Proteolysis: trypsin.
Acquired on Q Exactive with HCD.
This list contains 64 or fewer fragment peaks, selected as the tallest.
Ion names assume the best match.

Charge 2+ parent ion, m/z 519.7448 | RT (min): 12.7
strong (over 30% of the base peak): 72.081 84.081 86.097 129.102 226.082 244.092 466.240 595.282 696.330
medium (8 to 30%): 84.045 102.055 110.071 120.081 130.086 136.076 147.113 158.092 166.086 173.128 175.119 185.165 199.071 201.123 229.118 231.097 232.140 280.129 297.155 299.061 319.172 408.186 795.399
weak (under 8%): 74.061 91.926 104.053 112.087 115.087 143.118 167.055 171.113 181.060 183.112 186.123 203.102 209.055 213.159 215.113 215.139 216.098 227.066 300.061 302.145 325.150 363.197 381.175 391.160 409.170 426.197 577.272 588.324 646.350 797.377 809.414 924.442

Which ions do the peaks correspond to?
72.081: imm V | 74.061: imm T | 84.045: imm E-H2O | 102.055: a1+ | 112.087: imm R-NH3 | 120.081: imm F | 158.092: y1-NH3+ | 173.128: internal VT-CO | 175.119: y1+ | 183.112: internal VT-H2O | 201.123: internal VT | 203.102: internal TE-CO | 215.113: y2-NH3+ | 216.098: a2+ | 226.082: b2-H2O+ | 227.066: b2-NH3+ | 231.097: internal TE | 232.140: y2+ | 244.092: b2+ | 302.145: y3-NH3+ | 319.172: y3+ | 325.150: b3-H2O+ | 426.197: b4-H2O+ | 466.240: y4+ | 577.272: y5-H2O+ | 595.282: y5+ | 696.330: y6+ | 795.399: y7+

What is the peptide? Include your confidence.
ENVTEFSGR, near certain, 99%

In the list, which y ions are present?
y1, y2, y3, y4, y5, y6 and y7.

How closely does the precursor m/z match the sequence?
Theory gives m/z 519.7462; the error is then -2.6 ppm.

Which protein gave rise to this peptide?
Chemotaxis protein CheA (Cthe_0810, A3DDL6, Acetivibrio thermocellus), residues 536 to 544.

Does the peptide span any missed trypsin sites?
Zero.